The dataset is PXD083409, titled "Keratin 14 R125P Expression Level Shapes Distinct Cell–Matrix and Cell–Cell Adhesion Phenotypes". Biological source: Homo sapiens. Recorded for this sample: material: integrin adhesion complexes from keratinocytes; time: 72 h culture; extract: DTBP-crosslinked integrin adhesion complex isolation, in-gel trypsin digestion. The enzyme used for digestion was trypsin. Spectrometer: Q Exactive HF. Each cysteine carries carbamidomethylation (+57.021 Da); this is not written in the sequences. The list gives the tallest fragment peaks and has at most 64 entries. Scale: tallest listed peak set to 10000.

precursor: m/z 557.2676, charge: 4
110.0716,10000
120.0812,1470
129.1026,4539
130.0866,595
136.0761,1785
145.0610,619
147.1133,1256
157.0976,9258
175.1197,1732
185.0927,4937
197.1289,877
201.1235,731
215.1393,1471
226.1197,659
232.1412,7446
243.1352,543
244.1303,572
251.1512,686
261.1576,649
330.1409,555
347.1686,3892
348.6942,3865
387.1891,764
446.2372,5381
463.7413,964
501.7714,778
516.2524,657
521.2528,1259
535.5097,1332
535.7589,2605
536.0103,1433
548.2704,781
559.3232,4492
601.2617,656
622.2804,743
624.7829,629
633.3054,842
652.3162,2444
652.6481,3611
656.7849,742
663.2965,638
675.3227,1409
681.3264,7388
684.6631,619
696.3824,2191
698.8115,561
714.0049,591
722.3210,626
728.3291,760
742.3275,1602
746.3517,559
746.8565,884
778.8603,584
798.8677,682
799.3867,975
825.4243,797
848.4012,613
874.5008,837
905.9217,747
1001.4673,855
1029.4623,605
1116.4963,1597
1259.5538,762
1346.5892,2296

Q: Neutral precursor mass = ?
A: It is 2225.041 Da, since (m/z − 1.00728) × 4 gives that value.

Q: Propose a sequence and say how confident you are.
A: SPSGSQRPSVSDDTEHLVN[Deamidated]GR
Posterior probability: 0.99

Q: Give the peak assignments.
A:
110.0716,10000 Imm-H
120.0812,1470 n/a
129.1026,4539 n/a
130.0866,595 n/a
136.0761,1785 n/a
145.0610,619 internal SG
147.1133,1256 n/a
157.0976,9258 a2
175.1197,1732 y1
185.0927,4937 b2
197.1289,877 n/a
201.1235,731 n/a
215.1393,1471 n/a
226.1197,659 n/a
232.1412,7446 y2
243.1352,543 n/a
244.1303,572 a3
251.1512,686 internal HL
261.1576,649 n/a
330.1409,555 y3-NH3
347.1686,3892 y3
348.6942,3865 y6^2
387.1891,764 n/a
446.2372,5381 y4
463.7413,964 y8^2
501.7714,778 n/a
516.2524,657 n/a
521.2528,1259 y9^2
535.5097,1332 y20^4
535.7589,2605 y20^4 iso1
536.0103,1433 y20^4 iso2
548.2704,781 n/a
559.3232,4492 y5
601.2617,656 n/a
622.2804,743 y11^2
624.7829,629 n/a
633.3054,842 y17^3
652.3162,2444 y18^3
652.6481,3611 y18^3 iso1
656.7849,742 n/a
663.2965,638 y12-NH3^2
675.3227,1409 n/a
681.3264,7388 y19^3
684.6631,619 n/a
696.3824,2191 y6
698.8115,561 n/a
714.0049,591 n/a
722.3210,626 n/a
728.3291,760 n/a
742.3275,1602 n/a
746.3517,559 n/a
746.8565,884 n/a
778.8603,584 n/a
798.8677,682 n/a
799.3867,975 n/a
825.4243,797 y7
848.4012,613 n/a
874.5008,837 n/a
905.9217,747 n/a
1001.4673,855 n/a
1029.4623,605 n/a
1116.4963,1597 n/a
1259.5538,762 n/a
1346.5892,2296 n/a